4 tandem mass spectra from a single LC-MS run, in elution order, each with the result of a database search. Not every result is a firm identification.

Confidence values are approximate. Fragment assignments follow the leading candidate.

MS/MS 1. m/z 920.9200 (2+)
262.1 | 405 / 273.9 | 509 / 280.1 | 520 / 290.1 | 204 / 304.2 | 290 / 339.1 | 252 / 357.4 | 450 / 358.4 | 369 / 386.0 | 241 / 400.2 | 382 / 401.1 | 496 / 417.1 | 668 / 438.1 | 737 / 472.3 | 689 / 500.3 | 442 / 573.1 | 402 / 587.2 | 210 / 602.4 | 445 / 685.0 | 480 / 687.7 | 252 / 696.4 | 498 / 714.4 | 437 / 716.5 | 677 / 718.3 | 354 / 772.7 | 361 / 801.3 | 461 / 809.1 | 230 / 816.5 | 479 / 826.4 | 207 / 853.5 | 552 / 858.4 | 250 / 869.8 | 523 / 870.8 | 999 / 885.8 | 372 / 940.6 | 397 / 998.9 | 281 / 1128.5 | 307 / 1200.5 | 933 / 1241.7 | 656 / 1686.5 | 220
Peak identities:
500.3  y5
869.8  y9
1241.7  y13
357.4  b3
472.3  b4
339.1  b3-H2O
826.4  b8-NH3
772.7  y8 or b7
Sequence: LKDDQDGAEPSANSVSAH, 99%
Modifications: none
Molecular formula: C74H117N23O32
Observed mass: 1839.825 Da
Termini: one end was not made by the enzyme

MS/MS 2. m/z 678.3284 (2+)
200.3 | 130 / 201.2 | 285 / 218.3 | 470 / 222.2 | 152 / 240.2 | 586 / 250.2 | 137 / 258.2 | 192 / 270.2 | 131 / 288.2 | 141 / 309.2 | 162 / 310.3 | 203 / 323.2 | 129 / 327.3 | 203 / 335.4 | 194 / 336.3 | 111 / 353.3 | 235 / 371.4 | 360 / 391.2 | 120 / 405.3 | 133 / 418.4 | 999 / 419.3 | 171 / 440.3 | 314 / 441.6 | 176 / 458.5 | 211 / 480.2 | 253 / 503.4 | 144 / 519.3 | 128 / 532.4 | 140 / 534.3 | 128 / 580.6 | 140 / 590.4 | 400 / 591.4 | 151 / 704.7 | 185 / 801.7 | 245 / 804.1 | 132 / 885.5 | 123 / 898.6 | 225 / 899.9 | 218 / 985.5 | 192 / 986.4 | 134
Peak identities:
218.3  y2
418.4  y4
985.5  y9
258.2  b2
371.4  b3
200.3  y2-H2O
201.2  y2-NH3
240.2  b2-H2O
353.3  b3-H2O
440.3  b4-H2O
419.3  y4+i
986.4  y9+i
Sequence: EKISPS[+79.9663]TDSLAK, 75% / EKISPST[+79.9663]DSLAK, 10% / EKIS[+79.9663]PSTDSLAK, 5% / EKISPSTDS[+79.9663]LAK, 5%
Observed mass: 1354.642 Da

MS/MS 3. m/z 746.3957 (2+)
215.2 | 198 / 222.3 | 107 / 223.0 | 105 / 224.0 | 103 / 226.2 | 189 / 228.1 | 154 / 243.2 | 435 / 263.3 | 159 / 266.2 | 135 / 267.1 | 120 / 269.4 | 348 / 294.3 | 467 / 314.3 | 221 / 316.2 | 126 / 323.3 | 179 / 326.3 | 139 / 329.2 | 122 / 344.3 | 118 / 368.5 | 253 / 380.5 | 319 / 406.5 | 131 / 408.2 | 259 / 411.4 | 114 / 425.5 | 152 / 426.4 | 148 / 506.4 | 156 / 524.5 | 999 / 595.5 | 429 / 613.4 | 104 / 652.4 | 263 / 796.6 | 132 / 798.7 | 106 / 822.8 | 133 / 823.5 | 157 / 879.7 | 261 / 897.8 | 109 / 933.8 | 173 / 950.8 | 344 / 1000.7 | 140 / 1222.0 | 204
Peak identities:
294.3  y2
595.5  y5
822.8  y7
950.8  y8
1222.0  y11
798.7  b9
897.8  b10
425.5  b6-H2O
524.5  b7-H2O
879.7  b10-H2O
243.2  a4
314.3  a5
Sequence: VGGGATVQQVTEAFK, 55%
Observed mass: 1490.777 Da

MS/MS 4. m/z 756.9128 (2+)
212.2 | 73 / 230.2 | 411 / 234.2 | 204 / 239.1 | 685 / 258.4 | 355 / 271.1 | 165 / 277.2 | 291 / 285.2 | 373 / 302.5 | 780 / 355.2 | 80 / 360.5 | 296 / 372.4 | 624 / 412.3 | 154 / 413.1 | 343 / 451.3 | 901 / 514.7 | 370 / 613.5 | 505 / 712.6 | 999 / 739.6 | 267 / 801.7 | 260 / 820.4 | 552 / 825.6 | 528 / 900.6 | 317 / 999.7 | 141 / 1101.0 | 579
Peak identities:
234.2  y2
801.7  y7
900.6  y8
999.7  y9
1101.0  y10
413.1  b4
613.5  b6
712.6  b7
825.6  b8
Sequence: SDPITVVLPEEVSK, 90%
Modifications: none
Molecular formula: C67H113N15O24
Observed mass: 1511.811 Da
Termini: one end was not made by the enzyme

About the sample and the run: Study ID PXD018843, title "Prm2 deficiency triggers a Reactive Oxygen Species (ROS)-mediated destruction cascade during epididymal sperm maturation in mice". Taxon: Mus musculus. The study asks how loss of protamine 2 causes secondary sperm defects in mice. Epididymal sperm proteomes of Prm2-deficient, heterozygous and wild-type males were compared by label-free quantitative proteomics. Cleaved with trypsin. The measurements used LTQ Orbitrap Elite as the mass spectrometer and CID for fragmentation. Low-resolution MS/MS; allow 0.5 m/z on fragment masses.